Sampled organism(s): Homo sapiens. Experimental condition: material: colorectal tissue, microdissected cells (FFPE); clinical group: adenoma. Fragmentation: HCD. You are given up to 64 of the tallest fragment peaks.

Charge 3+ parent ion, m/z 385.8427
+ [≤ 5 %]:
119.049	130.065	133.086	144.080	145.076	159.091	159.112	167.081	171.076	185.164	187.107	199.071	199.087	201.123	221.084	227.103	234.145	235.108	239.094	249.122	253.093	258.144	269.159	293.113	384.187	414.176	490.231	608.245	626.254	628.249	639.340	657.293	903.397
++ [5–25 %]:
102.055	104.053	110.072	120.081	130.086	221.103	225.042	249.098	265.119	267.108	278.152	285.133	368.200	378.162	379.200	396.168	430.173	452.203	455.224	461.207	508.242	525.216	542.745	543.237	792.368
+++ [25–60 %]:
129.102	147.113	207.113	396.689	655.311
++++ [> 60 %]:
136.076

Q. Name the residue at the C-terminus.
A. Lysine (K).

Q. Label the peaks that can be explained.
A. E immonium (102.06) | M immonium (104.05) | H immonium (110.07) | F immonium (120.08) | y1-H2O (129.10) | y1-NH3 (130.09) | Y immonium (136.08) | y1 (147.11) | a2 (207.11) | b2 (235.11) | EH-H2O internal (249.10) | YE-CO internal (265.12) | EH internal (267.11) | y2 (278.15) | HF internal (285.13) | YE internal (293.11) | FET internal (378.16) | y3 (379.20) | EHF-H2O internal (396.17) | y6^2 (396.69) | EHF internal (414.18) | YEH internal (430.17) | y7-H2O^2 (452.20) | y7^2 (461.21) | y4-H2O (490.23) | y4 (508.24) | y8^2 (542.75) | y5 (655.31) | y6 (792.37) | y7-H2O (903.40)

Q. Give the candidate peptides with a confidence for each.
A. AYEHFETMK
Confidence in the match: firm